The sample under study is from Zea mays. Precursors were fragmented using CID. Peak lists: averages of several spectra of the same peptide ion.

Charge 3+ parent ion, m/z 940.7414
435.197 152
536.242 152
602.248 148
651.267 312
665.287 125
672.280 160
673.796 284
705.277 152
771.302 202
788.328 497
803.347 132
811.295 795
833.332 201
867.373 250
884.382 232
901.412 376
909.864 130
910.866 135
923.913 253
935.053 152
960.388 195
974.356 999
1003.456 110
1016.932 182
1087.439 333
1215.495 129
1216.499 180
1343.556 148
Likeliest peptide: LMENNWLTENTMQQLYC(cam)DTC(cam)QK
How sure: 0.99
PTMs: carbamidomethylation on C17 and carbamidomethylation on C20 | Molecular formula: C117H182N32O41S4 | Explained intensity: 77% | Residues the ladder does not order: L1-N5, E9-M12, C20-K22
Identified fragments:
435.197 152 y3
536.242 152 y4
602.248 148 b5
651.267 312 y5
665.287 125 ?
672.280 160 y10 2+
673.796 284 ?
705.277 152 ?
771.302 202 b6-NH3
788.328 497 b6
803.347 132 ?
811.295 795 y6
833.332 201 ?
867.373 250 ?
884.382 232 b7-NH3
901.412 376 b7
909.864 130 y14 2+
910.866 135 ?
923.913 253 ?
935.053 152 precursor-NH3 3+
960.388 195 y15 2+
974.356 999 y7
1003.456 110 ?
1016.932 182 y16 2+
1087.439 333 y8
1215.495 129 y9
1216.499 180 y9 M+1
1343.556 148 y10